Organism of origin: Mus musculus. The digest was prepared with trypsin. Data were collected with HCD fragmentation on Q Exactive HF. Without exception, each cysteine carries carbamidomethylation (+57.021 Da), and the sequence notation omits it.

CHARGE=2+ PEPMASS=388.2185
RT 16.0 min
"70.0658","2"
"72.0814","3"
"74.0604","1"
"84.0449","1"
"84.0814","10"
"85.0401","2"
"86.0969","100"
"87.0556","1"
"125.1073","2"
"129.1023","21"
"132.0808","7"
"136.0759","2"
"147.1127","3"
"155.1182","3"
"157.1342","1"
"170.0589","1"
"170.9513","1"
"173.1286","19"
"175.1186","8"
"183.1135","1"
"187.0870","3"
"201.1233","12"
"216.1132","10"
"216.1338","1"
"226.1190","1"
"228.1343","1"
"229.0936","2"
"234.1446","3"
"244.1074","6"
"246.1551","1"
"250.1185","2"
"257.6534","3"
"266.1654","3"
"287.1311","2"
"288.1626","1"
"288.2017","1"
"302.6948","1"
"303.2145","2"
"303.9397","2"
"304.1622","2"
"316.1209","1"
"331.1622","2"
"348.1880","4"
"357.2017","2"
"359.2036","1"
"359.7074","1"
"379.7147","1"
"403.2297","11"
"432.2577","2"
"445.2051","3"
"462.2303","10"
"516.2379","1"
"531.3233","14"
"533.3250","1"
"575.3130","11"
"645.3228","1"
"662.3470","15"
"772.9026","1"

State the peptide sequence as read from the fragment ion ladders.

Charge 2+ and m/z 388.2185 put the neutral mass of the precursor at 774.422 Da.

In the y series, reading runs from the C-terminus and begins at water plus a proton (19.018):
y1 147.1127: +128.0949 = K
y2 234.1446: +87.0319 = S
y3 348.1880: +114.0434 = N
y4 462.2303: +114.0423 = N
y5 575.3130: +113.0827 = L/I
y6 662.3470: +87.0340 = S
MH+ exceeds the last y ion by 113.08, corresponding to L/I

Matched peptide: LSINNSK. Calculated mass: 774.424 Da. Telling L from I takes more than these masses.

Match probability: 99%
Fragment annotation: 86.0969 [imm L/I]; 129.1023 [y1-H2O]; 173.1286 [a2]; 662.3470 [y6]; 201.1233 [b2]; 575.3130 [y5]; 84.0814 [imm K-NH3]; 462.2303 [y4]; 348.1880 [y3]; 234.1446 [y2]; 147.1127 [y1]; 445.2051 [y4-NH3]; 229.0936 [int. NN]; 331.1622 [y3-NH3]; 183.1135 [b2-H2O]; 87.0556 [imm N]; 288.1626 [y5 2+]; 228.1343 [int. IN]; 216.1338 [y2-H2O]; 645.3228 [y6-NH3]